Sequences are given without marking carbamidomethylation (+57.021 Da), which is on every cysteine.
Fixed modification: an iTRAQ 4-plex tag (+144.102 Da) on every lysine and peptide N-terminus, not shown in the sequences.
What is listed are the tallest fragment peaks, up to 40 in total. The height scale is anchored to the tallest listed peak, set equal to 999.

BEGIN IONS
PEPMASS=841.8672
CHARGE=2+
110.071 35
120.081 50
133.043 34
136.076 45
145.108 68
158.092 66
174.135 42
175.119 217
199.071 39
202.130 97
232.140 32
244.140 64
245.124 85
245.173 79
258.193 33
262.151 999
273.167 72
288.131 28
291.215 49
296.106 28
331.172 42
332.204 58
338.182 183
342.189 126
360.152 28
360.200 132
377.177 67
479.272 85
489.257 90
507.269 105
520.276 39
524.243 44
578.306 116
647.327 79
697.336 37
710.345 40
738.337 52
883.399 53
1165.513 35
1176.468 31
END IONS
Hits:
1) GASFACYEEFN[+0.9840]SR [0.99]
Modified residues: deamidation on N11; Chemical formula: C70[13C]3H103N18[15N]O25S; Explained intensity: 80%; Bond coverage: 10 of 12; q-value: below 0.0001; From protein: Disintegrin and metalloproteinase domain-containing protein 5 (Adam5, Q3TTE0); Residues: 509-521; Species: Mus musculus; Precursor neutral mass: 1681.720 Da
Identified fragments: imm F 120.08, imm C(cam) 133.04, imm Y 136.08, intact tag 145.11, y1-17 158.09, a1 174.14, y1 175.12, b1 202.13, y2-18 244.14, y2-17 245.12, a2 245.17, y2 262.15, b2 273.17, a3 332.20, b3-18 342.19, y3-17 360.15, b3 360.20, y3 377.18, a4 479.27, b4-18 489.26, b4 507.27, y4 524.24, b5 578.31, a6 710.35, b6 738.34, y9 1176.47

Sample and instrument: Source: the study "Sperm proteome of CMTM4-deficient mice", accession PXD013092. Taxonomy: Mus musculus. Protease for the digest: trypsin. Instrument for these spectra: Q Exactive.